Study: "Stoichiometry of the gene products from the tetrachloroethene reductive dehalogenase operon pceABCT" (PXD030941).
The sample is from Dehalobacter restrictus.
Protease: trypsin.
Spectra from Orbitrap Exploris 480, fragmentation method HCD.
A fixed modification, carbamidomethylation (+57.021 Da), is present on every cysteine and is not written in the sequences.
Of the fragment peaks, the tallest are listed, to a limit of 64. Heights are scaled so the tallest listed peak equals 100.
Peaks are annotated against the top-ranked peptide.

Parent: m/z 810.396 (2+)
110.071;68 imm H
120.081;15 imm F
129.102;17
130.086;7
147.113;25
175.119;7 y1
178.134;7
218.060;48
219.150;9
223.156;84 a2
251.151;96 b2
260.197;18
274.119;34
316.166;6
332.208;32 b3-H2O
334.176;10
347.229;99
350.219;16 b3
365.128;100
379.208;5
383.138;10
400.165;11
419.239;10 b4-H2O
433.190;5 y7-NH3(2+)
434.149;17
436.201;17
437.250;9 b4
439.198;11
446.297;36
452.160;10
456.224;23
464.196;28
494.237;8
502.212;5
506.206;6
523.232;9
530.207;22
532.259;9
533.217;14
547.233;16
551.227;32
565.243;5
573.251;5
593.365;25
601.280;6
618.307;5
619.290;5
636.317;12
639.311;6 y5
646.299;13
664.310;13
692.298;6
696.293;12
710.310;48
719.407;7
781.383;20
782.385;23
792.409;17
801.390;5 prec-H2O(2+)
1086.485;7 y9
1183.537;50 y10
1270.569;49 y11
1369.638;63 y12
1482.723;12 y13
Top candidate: HLVSPGFNETEYAR (prob. 99%)
Modified residues: none
Calculated monoisotopic mass: 1618.7740 Da
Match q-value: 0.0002
Order not fixed by the main ion series: G6-E9, T10-A13